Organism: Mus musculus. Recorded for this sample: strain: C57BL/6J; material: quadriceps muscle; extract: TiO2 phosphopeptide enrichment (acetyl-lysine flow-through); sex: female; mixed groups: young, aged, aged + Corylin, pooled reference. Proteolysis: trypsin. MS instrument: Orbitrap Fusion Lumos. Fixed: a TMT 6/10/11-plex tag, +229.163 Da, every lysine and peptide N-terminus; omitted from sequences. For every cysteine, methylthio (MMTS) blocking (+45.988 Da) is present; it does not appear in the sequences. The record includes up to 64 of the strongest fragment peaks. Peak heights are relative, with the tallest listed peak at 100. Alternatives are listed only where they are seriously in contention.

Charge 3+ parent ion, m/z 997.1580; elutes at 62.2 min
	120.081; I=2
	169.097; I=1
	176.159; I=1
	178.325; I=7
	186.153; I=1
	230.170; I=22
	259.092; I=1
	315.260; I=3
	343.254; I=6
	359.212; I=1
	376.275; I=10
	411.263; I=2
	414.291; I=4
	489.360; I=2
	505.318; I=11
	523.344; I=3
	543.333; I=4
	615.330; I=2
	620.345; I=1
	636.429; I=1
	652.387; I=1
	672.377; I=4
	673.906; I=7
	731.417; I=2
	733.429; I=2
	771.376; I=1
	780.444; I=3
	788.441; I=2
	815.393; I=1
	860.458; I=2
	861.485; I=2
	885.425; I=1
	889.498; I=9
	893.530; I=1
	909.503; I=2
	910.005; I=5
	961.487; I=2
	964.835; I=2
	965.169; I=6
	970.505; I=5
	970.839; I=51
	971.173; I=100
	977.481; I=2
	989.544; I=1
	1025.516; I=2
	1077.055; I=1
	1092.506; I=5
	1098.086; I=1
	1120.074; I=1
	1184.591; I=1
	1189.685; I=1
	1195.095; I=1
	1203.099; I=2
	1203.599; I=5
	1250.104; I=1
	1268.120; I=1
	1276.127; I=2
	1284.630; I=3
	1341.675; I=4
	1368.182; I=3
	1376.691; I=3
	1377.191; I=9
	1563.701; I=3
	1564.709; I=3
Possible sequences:
1) LAQ(+0.98)ES(+79.97)TMDVENDKQQLDEK, probable
PTMs: deamidation on Q3 and phosphorylation on S5; Elemental formula: C114[13C]12H209N27[15N]3O48PS; Theoretical neutral mass: 2988.4607 Da; Mass error: -2.9 ppm; Protein match: Myosin-1 (Myh1, Q5SX40); Residues: 1068-1086; Precursor neutral mass: 2988.452 Da; Stretches of unproven order: S5-E10
Fragment annotation:
whole tag	230.170
a1+	315.260
b1+	343.254
y1+	376.275
b2+	414.291
y2+	505.318
b3+	543.333
y3+	620.345
b4+	672.377
y7++	673.906
y8++	731.417
y4+	733.429
y9++	788.441
y5+	861.485
y6+	989.544